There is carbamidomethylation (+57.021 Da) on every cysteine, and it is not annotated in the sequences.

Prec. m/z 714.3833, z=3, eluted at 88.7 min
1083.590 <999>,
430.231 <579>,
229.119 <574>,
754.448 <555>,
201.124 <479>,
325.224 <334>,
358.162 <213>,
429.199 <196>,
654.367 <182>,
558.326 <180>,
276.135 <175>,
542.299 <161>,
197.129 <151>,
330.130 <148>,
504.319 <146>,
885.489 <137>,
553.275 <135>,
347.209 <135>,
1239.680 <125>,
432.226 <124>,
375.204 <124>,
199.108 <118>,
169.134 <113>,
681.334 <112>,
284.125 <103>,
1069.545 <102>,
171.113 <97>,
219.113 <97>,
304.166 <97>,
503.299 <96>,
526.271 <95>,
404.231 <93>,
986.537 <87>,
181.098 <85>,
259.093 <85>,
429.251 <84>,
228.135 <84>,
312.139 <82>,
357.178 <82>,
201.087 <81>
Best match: VEEAVGVFAGVPTMPVKPGEK
Estimated confidence: 99%
Elemental formula: C97H157N23O29S; Precursor mass error: +2.0 ppm; Intensity explained: 85%; From protein: Outer membrane autotransporter barrel domain protein (HMPREF0397_0489, D5RBA4); Location: 694-714; Precursor neutral mass: 2140.128 Da; Order not shown by the fragments: V1-E2, V5-A9, G10-V11, P15-V16, P18-K21
Assignments: internal-VP-CO (169.13), internal-AV (171.11), internal-PT-H2O (181.10), internal-VP (197.13), internal-PT (199.11), internal-EA (201.09), a(2) (201.12), internal-FA (219.11), internal-AVG (228.14), b(2) (229.12), internal-EE (259.09), internal-FAG (276.14), internal-PGE (284.13), internal-GVF (304.17), internal-PVK (325.22), internal-EEA (330.13), internal-EAVG (357.18), b(3) (358.16), internal-GVFA (375.20), b(4) (429.20), y(4) (430.23), internal-PTMPV (526.27), y(10)++ (542.30), y(5) (558.33), internal-PTMPVK (654.37), y(7) (754.45), y(8) (885.49), y(9) (986.54), y(10) (1083.59), y(12) (1239.68)

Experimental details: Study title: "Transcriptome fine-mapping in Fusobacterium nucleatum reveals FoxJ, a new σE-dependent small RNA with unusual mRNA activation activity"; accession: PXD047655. The sample under study is from Fusobacterium nucleatum subsp. nucleatum ATCC 23726. Recorded for this sample: strain: ATCC 23726; material: cells; genome: NZ_CP028109.1. Peptides were generated by digestion with trypsin. Mass spectrometer: Orbitrap Fusion. Fragmentation method: HCD.